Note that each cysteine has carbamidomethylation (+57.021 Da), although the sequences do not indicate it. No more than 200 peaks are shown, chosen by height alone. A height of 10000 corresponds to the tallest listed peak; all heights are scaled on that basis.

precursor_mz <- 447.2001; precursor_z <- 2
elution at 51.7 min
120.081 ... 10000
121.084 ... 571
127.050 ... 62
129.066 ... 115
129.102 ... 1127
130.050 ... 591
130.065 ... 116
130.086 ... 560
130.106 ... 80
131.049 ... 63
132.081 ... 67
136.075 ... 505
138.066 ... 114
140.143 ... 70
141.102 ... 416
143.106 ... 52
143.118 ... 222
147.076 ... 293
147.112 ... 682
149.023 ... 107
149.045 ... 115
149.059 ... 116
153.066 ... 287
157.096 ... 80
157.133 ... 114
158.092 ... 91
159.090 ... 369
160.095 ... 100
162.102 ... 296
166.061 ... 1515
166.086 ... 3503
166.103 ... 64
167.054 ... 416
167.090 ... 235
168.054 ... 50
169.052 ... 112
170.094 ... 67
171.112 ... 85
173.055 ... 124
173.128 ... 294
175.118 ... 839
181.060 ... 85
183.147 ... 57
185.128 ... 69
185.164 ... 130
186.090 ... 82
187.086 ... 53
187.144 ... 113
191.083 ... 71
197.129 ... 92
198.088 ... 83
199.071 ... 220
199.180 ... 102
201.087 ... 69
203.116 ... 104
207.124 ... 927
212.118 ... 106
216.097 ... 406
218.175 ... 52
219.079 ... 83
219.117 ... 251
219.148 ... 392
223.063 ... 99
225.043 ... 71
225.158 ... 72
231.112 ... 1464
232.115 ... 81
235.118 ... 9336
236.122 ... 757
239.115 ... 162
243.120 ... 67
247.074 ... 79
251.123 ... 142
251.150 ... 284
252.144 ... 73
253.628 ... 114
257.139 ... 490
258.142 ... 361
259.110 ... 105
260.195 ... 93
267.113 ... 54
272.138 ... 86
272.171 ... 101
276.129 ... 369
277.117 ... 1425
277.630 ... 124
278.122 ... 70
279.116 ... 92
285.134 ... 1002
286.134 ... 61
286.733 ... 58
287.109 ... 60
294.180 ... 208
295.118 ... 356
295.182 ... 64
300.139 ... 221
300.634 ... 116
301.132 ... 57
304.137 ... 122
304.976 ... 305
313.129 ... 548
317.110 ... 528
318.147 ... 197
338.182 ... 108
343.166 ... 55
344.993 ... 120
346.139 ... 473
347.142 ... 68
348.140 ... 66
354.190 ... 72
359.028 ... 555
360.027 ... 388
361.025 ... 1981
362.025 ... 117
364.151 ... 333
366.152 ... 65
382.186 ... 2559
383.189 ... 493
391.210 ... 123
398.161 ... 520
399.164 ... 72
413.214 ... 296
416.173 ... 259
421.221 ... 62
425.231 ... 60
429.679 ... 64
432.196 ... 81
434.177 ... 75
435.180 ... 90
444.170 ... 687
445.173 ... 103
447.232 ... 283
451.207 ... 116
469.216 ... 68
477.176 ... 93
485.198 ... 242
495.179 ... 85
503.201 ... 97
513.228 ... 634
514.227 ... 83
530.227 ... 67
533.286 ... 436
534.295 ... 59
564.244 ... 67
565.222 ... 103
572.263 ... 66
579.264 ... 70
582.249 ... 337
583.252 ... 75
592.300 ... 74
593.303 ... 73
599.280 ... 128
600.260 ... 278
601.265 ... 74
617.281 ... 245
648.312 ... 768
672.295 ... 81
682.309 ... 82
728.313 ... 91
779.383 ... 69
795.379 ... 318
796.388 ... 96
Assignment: PHFMSQF (strong)
Mods: none | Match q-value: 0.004 | Order taken from the database: P1-H2
Annotated peaks: [(120.081, "F immonium"), (121.084, "F immonium 13C"), (166.086, "y1"), (167.090, "y1 13C"), (191.083, "int(MS-CO)"), (198.088, "int(SQ-H2O)"), (207.124, "a2"), (216.097, "int(SQ)"), (219.079, "int(MS)"), (235.118, "b2"), (236.122, "b2 13C"), (251.123, "int(FM-CO)"), (257.139, "int(HF-CO)"), (277.117, "y2-NH3"), (278.122, "y2-NH3 13C"), (279.116, "int(FM)"), (285.134, "int(HF)"), (300.634, "b5++"), (354.190, "a3"), (364.151, "y3-NH3"), (382.186, "b3"), (383.189, "b3 13C"), (416.173, "int(HFM)"), (513.228, "b4"), (572.263, "a5"), (582.249, "b5-H2O"), (583.252, "b5-H2O 13C"), (600.260, "b5"), (601.265, "b5 13C"), (728.313, "b6")]

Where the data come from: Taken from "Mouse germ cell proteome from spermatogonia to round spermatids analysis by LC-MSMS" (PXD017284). organism=Mus musculus. Sample details: material: male germ cells; fraction: fraction 4. Proteins were cut into peptides with trypsin. Mass spectrometer Q Exactive HF, fragmentation HCD.